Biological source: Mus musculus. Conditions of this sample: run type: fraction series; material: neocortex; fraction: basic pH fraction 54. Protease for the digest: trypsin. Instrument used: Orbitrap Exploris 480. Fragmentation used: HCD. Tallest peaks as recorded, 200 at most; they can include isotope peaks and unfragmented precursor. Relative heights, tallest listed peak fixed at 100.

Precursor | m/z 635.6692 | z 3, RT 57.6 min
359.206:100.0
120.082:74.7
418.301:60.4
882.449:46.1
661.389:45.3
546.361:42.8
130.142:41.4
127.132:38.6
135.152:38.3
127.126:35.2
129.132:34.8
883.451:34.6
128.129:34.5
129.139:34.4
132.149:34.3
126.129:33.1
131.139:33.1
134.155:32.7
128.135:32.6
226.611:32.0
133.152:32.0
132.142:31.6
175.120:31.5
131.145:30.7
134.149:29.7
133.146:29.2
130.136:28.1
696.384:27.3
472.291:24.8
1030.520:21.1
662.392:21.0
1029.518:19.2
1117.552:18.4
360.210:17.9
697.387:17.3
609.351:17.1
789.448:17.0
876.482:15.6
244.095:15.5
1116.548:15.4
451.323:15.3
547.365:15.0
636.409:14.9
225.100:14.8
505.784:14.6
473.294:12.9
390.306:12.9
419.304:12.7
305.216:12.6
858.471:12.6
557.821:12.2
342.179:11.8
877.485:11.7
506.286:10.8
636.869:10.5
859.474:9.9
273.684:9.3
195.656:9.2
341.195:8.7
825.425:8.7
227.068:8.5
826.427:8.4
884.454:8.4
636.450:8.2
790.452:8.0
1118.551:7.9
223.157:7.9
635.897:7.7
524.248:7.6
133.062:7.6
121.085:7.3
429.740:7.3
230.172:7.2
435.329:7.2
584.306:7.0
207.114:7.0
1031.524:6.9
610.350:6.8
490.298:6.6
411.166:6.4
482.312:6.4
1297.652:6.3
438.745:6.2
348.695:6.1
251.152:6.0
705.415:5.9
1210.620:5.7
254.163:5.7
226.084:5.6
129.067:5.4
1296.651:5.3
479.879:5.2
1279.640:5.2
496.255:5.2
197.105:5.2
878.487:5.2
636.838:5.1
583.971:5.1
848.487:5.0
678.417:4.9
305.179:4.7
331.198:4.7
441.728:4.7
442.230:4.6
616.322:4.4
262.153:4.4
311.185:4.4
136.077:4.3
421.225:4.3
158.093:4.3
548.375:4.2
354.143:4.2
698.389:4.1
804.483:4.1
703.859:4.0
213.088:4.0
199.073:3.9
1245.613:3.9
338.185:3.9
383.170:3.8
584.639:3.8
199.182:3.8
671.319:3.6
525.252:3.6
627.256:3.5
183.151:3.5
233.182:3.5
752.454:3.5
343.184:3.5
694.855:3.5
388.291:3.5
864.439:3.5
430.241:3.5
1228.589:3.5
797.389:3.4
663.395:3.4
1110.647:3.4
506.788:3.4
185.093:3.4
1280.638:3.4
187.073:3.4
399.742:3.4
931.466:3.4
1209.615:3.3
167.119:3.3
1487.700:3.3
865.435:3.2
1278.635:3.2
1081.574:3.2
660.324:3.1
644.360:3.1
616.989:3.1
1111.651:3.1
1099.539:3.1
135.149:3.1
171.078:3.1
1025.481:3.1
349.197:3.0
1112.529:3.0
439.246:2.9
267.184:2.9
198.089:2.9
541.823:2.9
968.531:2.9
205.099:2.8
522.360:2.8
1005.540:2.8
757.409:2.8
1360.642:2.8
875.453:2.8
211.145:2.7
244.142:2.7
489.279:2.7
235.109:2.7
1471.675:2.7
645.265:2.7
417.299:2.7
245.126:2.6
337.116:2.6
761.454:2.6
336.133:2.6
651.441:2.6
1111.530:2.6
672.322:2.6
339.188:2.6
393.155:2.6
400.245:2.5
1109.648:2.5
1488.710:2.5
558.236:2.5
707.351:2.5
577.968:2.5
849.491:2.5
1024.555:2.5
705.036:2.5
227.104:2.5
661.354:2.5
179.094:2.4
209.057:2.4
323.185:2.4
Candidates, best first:
#1 (+304.21)-IQDQSFGESHIPSR (0.99)
Modified residues: a TMTpro tag on the N-terminus | Chemical formula: C76[13C]7H130N22[15N]2O27 | Theoretical neutral mass: 1903.9713 Da | Precursor mass error: +7.6 ppm | Backbone bonds with an ion: 13 of 13 | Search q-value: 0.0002 | Species: Mus musculus | Observed mass: 1903.986 Da
Explained peaks: 120.08 (Imm-F), 121.09 (Imm-F M+1), 126.13 (reporter), 127.13 (reporter), 127.13 (reporter), 128.13 (reporter), 128.14 (reporter), 129.13 (reporter), 129.14 (reporter), 130.14 (reporter), 130.14 (reporter), 131.14 (reporter), 131.15 (reporter), 132.14 (reporter), 132.15 (reporter), 133.15 (reporter), 133.15 (reporter), 134.15 (reporter), 134.16 (reporter), 135.15 (reporter), 135.15 (reporter), 158.09 (y1-NH3), 175.12 (y1), 183.15 (int(IP-CO)), 185.09 (int(PS)), 187.07 (int(GE)), 197.11 (int(SH-CO)), 205.10 (int(FG)), 207.11 (int(SF-CO)), 211.15 (int(IP)), 223.16 (int(HI-CO)), 225.10 (int(SH)), 235.11 (int(SF)), 244.10 (int(QD)), 244.14 (y2-H2O), 245.13 (y2-NH3), 251.15 (int(HI)), 262.15 (y2), 305.18 (y5^2+), 305.22 (whole tag), 336.13 (int(ESH-H2O)), 338.19 (int(SHI)), 341.20 (y3-H2O), 342.18 (y3-NH3), 343.18 (y3-NH3 M+1), 348.70 (y6^2+), 349.20 (y6^2+ M+1), 354.14 (int(ESH)), 359.21 (y3), 360.21 (y3 M+1), 390.31 (a1), 411.17 (int(GESH)), 418.30 (b1), 419.30 (b1 M+1), 441.73 (y8^2+), 442.23 (y8^2+ M+1), 472.29 (y4), 473.29 (y4 M+1), 546.36 (b2), 547.37 (b2 M+1), 609.35 (y5), 610.35 (y5 M+1), 644.36 (b3-NH3), 661.39 (b3), 662.39 (b3 M+1), 663.40 (b3 M+2), 671.32 (y12-H2O^2+), 696.38 (y6), 697.39 (y6 M+1), 698.39 (y6 M+2), 761.45 (a4), 789.45 (b4), 790.45 (b4 M+1), 825.43 (y7), 826.43 (y7 M+1), 848.49 (a5), 849.49 (a5 M+1), 858.47 (b5-H2O), 859.47 (b5-H2O M+1), 864.44 (y8-H2O), 865.44 (y8-H2O M+1), 876.48 (b5), 877.49 (b5 M+1), 878.49 (b5 M+2), 882.45 (y8), 883.45 (y8 M+1), 884.45 (y8 M+2), 1005.54 (b6-H2O), 1029.52 (y9), 1030.52 (y9 M+1), 1031.52 (y9 M+2), 1116.55 (y10), 1117.55 (y10 M+1), 1118.55 (y10 M+2), 1209.62 (b8), 1278.64 (b9-H2O), 1296.65 (b9), 1297.65 (b9 M+1), 1487.70 (y13), 1488.71 (y13 M+1)